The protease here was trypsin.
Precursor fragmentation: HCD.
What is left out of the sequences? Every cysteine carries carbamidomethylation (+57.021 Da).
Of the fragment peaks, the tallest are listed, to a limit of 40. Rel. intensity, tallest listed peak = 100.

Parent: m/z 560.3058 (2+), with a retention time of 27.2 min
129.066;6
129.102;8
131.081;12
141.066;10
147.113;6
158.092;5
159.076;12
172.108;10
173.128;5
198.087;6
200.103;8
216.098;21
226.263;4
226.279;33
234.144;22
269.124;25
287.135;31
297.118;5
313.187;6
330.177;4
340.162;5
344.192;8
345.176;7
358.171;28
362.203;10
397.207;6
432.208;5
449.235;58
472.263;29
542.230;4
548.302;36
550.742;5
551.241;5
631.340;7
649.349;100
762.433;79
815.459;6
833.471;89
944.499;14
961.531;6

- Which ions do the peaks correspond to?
  147.113 [y1 +K]; 234.144 [y2 +S]; 362.203 [y3 +Q]; 449.235 [y4 +S]; 548.302 [y5 +V]; 649.349 [y6 +T]; 762.433 [y7 +L]; 833.471 [y8 +A]; 961.531 [y9 +Q]; 159.076 [b2 +AS]; 287.135 [b3 +Q]; 358.171 [b4 +A]; 129.102 [y1-H2O]; 344.192 [y3-H2O]; 345.176 [y3-NH3]; 432.208 [y4-NH3]; 631.340 [y6-H2O]; 815.459 [y8-H2O]; 944.499 [y9-NH3]; 472.263 [y9-H2O++]; 141.066 [b2-H2O]; 269.124 [b3-H2O]; 340.162 [b4-H2O]; 131.081 [a2]; 330.177 [a4]; 172.108 [internal QA-CO]; 198.087 [internal SQ-H2O]; 200.103 [internal QA]; 216.098 [internal SQ]; 313.187 [internal QAL]

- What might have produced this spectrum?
  ASQALTVSQSK
Match probability: 99%
Also possible: none